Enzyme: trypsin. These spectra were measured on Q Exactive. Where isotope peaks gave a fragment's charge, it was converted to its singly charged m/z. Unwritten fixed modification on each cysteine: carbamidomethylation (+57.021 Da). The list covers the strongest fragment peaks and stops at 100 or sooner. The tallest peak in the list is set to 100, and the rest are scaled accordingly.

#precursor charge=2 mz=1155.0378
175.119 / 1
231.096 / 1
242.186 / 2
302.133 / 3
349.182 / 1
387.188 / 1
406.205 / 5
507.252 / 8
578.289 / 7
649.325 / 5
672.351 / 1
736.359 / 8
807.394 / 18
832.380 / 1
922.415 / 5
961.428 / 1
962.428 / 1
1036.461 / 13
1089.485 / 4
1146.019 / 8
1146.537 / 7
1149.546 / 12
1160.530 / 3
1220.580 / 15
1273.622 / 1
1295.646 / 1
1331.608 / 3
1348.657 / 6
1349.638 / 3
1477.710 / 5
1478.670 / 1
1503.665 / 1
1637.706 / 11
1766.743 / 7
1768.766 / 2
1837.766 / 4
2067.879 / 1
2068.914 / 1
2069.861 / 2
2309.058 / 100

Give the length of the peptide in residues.
22 residues long.

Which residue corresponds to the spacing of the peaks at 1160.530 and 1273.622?
The separation is 113.092, consistent with leucine or isoleucine (L/I) at residue mass 113.084.

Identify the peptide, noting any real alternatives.
LKTEAECEQALNDASAATGSSR
Confidence in the match: 99%
Other candidates: nothing close

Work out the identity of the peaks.
175.119 [y1] | 231.096 [internal TE] | 242.186 [b2] | 302.133 [internal TEA] | 349.182 [y3] | 406.205 [y4] | 507.252 [y5] | 578.289 [y6] | 649.325 [y7] | 672.351 [b6] | 736.359 [y8] | 807.394 [y9] | 832.380 [b7] | 922.415 [y10] | 961.428 [b8] | 962.428 [b8 iso1] | 1036.461 [y11] | 1089.485 [b9] | 1146.019 [precursor-H2O++] | 1146.537 [precursor-NH3++] | 1149.546 [y12] | 1160.530 [b10] | 1220.580 [y13] | 1273.622 [b11] | 1331.608 [y14-NH3] | 1348.657 [y14] | 1477.710 [y15] | 1637.706 [y16] | 1766.743 [y17] | 1837.766 [y18] | 2067.879 [y20] | 2309.058 [precursor]

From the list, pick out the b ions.
b2, b6, b7, b8, b9, b10 and b11.

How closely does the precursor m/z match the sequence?
We calculate m/z 1155.0373, so the error is +0.4 ppm.

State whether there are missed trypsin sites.
Yes; the enzyme missed 1, after K2.

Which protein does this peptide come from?
G domain-containing protein (NEMVEDRAFT_v1g218210, A7SVQ4), residues 291 to 312.